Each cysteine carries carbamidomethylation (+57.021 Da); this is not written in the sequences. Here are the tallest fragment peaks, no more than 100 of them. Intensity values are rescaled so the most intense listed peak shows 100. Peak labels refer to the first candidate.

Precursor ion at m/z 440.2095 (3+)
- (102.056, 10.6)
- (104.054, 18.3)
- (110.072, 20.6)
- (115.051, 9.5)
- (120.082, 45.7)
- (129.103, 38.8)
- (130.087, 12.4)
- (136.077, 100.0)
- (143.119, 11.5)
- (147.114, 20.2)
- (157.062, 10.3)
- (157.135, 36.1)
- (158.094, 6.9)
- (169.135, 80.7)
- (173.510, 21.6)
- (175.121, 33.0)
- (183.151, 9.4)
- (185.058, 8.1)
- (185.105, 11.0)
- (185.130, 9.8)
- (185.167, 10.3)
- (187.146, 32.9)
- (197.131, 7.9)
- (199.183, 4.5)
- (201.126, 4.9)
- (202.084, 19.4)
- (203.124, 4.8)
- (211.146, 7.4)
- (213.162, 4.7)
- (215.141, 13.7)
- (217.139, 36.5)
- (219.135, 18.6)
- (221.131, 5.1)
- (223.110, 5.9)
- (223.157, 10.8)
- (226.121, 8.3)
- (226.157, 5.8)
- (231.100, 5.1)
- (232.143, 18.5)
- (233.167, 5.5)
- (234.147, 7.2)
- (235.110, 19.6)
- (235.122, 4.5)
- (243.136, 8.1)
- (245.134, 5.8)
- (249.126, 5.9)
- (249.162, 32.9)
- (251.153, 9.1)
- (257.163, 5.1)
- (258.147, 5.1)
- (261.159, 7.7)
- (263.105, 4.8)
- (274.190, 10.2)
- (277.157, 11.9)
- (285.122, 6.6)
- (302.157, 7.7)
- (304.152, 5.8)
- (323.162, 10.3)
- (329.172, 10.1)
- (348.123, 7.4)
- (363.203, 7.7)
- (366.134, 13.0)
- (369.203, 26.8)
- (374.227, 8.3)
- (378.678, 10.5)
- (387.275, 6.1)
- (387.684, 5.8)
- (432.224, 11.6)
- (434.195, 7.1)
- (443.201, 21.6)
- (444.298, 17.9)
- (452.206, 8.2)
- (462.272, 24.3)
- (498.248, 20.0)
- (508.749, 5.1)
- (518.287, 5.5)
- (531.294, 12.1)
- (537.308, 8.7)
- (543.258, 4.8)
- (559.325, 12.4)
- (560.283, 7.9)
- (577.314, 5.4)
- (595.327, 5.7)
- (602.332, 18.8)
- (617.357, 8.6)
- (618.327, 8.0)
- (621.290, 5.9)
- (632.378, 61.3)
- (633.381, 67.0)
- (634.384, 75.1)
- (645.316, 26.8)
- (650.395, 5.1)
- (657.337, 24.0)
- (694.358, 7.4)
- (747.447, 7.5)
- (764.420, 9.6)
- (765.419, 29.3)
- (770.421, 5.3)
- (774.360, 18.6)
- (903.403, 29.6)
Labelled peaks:
175.121	y(1) +R
232.143	y(2) +G
369.203	y(3) +H
185.105	y(3)(2+)
498.248	y(4) +E
645.316	y(5) +F
323.162	y(5)(2+)
774.360	y(6) +E
387.684	y(6)(2+)
903.403	y(7) +E
452.206	y(7)(2+)
508.749	y(8)(2+) +L
202.084	b(2) +SN
158.094	y(1)-17
378.678	y(6)-18(2+)
443.201	y(7)-18(2+)
185.058	b(2)-17
285.122	b(3)-18
102.056	imm(E)
110.072	imm(H)
120.082	imm(F)
Candidate: SNTLEEFEHGR
Reliability: 99%
Not ruled out: none in contention
Modified residues: none; Chemical formula: C55H83N17O21; Calculated mass: 1317.5949 Da; Mass error: +8.9 ppm; Intensity explained: 23%; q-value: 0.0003; Taxon: Saccharomyces cerevisiae; Measured neutral mass: 1317.607 Da; Residues the ladder does not order: S1-N2

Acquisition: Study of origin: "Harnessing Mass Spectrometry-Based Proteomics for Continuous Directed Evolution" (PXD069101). The sample originates from Saccharomyces cerevisiae. Sample details: method: nano C18 LC, Orbitrap Fusion DDA, label-free. The digestion used trypsin. Peptide fragmentation: HCD.